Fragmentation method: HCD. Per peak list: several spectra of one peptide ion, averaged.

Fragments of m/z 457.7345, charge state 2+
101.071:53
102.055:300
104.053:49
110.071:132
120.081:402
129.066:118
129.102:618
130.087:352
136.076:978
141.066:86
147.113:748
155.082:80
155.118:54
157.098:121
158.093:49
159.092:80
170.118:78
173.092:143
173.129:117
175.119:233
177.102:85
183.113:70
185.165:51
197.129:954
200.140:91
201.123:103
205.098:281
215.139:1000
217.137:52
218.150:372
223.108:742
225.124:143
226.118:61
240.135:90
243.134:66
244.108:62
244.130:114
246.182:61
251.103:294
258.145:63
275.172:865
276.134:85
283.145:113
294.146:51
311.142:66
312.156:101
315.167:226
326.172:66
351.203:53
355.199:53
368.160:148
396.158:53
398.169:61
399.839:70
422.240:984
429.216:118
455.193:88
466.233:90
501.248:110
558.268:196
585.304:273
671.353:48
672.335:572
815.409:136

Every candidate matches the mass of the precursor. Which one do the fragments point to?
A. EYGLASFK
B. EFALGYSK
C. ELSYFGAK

Candidate C. Matches among the b and y ions: 1 for A, 1 for B and 7 for C.

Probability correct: 0.99
Ion assignments: 147.11 (y(1)) | 218.15 (y(2)) | 275.17 (y(3)) | 422.24 (y(4)) | 585.30 (y(5)) | 672.34 (y(6)) | 243.13 (b(2)) | 129.10 (y(1)-H2O) | 130.09 (y(1)-NH3) | 200.14 (y(2)-H2O) | 201.12 (y(2)-NH3) | 258.15 (y(3)-NH3) | 225.12 (b(2)-H2O) | 312.16 (b(3)-H2O) | 102.06 (a(1)) | 215.14 (a(2)) | 101.07 (int GA-CO) | 129.07 (int GA) | 177.10 (int FG-CO) | 205.10 (int FG) | 223.11 (int SY-CO) | 251.10 (int SY) | 276.13 (int FGA) | 283.15 (int YF-CO) | 311.14 (int YF) | 368.16 (int YFG) | 398.17 (int SYF) | 455.19 (int SYFG) | 120.08 (imm. F) | 136.08 (imm. Y)